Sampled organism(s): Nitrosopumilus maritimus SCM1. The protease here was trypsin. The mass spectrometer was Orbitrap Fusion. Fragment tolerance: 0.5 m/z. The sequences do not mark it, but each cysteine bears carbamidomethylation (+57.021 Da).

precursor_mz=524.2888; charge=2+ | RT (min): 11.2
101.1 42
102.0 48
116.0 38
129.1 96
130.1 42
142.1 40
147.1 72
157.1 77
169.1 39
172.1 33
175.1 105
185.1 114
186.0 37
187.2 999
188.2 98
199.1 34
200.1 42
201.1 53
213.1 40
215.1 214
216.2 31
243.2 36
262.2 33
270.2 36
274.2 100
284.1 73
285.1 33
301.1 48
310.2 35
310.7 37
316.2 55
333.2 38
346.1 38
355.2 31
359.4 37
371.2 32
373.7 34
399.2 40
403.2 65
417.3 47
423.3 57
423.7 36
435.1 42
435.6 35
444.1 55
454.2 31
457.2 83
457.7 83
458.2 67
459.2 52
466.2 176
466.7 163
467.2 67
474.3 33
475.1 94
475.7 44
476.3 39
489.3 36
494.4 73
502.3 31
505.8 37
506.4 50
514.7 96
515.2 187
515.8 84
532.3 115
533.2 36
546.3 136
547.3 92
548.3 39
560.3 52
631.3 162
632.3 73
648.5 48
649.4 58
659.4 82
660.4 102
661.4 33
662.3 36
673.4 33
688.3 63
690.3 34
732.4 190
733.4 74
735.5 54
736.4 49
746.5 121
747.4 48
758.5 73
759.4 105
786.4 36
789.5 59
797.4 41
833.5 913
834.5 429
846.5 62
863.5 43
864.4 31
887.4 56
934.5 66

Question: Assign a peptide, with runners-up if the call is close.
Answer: TITTVEEVR [99%]

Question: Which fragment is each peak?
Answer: 175.1 is y1; 274.2 is y2; 403.2 is y3; 532.3 is y4; 631.3 is y5; 732.4 is y6; 833.5 is y7; 215.1 is b2; 316.2 is b3; 417.3 is b4; 157.1 is y1-H2O; 399.2 is b4-H2O; 187.2 is a2; 533.2 is y4 13C; 632.3 is y5 13C; 733.4 is y6 13C; 834.5 is y7 13C

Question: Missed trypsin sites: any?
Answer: No site was missed.

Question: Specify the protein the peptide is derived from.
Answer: histidine kinase (Nmar_1207, A9A5U8), residues 18 to 26.